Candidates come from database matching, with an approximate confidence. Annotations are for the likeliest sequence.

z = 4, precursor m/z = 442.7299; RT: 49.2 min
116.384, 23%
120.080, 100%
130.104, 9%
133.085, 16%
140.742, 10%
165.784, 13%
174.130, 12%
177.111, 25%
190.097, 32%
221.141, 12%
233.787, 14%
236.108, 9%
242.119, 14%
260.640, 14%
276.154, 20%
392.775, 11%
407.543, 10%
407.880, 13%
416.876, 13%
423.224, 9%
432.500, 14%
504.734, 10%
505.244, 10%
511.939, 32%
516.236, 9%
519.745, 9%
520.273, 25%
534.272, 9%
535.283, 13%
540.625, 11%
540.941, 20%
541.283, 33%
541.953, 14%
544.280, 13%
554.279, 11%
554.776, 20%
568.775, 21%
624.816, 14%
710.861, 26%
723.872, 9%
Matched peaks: 276.154 [y2] | 423.224 [y3] | 520.273 [y4] | 260.640 [y4++] | 710.861 [y12++] | 511.939 [y13+++] | 540.941 [y14+++] | 624.816 [b11++] | 120.080 [imm F]
Likeliest peptide: FSLDALITHVLPFEK and a calcium ion in place of two protons (+37.947 Da), position not fixed by the fragments
Confidence: 25%
Runners-up: something else 75%
Precursor neutral mass: 1766.890 Da

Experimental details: The biological source of the sample is Homo sapiens. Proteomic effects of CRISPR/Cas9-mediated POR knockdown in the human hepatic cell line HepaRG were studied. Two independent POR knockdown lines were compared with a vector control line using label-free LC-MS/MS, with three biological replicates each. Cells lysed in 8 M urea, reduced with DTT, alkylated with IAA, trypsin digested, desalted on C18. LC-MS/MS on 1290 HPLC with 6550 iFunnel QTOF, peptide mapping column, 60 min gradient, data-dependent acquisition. Recorded for this sample: strain: HepaRG; material: differentiated HepaRG cells; genotype: vector control. The proteins had been digested by trypsin. Data were collected on 6550 iFunnel Q-TOF LC/MS.